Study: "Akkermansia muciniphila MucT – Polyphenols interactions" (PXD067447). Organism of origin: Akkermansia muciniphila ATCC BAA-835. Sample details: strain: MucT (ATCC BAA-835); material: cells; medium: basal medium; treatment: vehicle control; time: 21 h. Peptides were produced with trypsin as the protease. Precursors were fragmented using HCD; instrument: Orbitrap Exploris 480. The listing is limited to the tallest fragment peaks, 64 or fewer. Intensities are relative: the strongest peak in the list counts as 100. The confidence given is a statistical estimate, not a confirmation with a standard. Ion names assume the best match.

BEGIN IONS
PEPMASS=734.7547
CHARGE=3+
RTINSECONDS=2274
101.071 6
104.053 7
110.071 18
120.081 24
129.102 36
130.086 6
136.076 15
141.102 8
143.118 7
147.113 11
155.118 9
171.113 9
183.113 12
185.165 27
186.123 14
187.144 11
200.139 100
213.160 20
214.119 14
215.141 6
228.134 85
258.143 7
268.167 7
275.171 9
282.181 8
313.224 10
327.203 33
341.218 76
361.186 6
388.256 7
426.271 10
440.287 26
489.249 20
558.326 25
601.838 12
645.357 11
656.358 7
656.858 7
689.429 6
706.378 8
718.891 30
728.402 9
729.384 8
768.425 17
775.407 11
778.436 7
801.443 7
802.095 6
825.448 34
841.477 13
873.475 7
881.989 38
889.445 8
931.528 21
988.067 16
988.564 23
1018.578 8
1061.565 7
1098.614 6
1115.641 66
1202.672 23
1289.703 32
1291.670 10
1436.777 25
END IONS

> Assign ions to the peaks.
147.113 y1, 275.171 y2, 388.256 y3, 1115.641 y11, 558.326 y11++, 1202.672 y12, 601.838 y12++, 1289.703 y13, 645.357 y13++, 1436.777 y14, 718.891 y14++, 768.425 y15++, 825.448 y16++, 881.989 y17++, 931.528 y18++, 988.067 y19++, 228.134 b2, 341.218 b3, 440.287 b4, 129.102 y1-H2O, 130.086 y1-NH3, 258.143 y2-NH3, 1098.614 y11-NH3, 873.475 y17-NH3++, 200.139 a2, 313.224 a3, 185.165 int(LV-CO), 186.123 int(GK), 213.160 int(LV), 214.119 int(NV), 327.203 int(VIN), 361.186 int(NVF), 426.271 int(VINV), 101.071 immonium Q, 120.081 immonium F, 988.564 y19++ isotope

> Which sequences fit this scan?
NLLVINVFSSPGSGKTSLLQK 99%

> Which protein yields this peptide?
Hydrogenase accessory protein HypB (Amuc_1398, B2UKU9), residues 45 to 65.

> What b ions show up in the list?
b2, b3 and b4.

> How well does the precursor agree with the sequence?
Error in ppm: +0.1 (calculated m/z 734.7546).